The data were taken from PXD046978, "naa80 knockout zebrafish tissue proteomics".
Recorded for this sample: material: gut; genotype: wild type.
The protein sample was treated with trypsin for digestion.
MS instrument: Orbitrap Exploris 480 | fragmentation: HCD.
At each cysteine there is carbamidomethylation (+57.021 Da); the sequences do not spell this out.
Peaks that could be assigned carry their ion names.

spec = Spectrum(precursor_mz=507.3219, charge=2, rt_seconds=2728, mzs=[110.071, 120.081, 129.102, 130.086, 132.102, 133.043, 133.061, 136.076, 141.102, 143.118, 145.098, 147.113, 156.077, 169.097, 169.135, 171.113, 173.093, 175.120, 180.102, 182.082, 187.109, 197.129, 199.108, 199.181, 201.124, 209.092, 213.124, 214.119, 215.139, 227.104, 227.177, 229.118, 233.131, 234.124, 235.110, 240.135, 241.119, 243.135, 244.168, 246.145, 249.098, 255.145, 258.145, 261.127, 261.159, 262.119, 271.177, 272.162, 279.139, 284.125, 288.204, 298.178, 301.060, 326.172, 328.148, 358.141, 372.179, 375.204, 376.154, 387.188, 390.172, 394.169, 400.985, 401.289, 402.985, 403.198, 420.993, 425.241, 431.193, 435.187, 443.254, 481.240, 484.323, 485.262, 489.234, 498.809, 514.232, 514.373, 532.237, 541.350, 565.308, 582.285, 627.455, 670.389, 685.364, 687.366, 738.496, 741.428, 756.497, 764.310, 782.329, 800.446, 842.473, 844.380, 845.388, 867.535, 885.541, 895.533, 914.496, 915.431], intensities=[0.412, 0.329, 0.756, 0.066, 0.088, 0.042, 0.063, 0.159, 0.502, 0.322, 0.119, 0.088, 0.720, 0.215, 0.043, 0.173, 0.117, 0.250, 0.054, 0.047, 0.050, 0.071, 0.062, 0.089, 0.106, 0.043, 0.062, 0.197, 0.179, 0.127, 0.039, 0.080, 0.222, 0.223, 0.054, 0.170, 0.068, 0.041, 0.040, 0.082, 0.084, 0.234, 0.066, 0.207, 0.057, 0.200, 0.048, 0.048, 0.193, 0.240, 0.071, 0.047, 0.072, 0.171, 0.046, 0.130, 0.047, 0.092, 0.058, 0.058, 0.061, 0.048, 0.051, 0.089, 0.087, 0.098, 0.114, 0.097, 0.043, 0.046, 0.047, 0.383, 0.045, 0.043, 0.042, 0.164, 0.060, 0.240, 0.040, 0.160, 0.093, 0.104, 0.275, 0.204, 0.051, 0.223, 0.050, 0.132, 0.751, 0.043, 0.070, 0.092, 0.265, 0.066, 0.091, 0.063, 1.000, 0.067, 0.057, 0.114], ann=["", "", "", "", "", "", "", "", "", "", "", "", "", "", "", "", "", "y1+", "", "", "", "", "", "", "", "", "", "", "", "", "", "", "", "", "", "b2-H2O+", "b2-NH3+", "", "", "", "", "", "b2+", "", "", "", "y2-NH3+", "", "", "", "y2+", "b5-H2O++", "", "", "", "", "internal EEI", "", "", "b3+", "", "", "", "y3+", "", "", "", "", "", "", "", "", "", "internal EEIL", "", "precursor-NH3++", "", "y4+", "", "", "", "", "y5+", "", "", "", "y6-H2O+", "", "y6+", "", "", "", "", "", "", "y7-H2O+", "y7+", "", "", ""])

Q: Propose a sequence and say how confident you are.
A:
1. KEEILIIR (confidence 99%)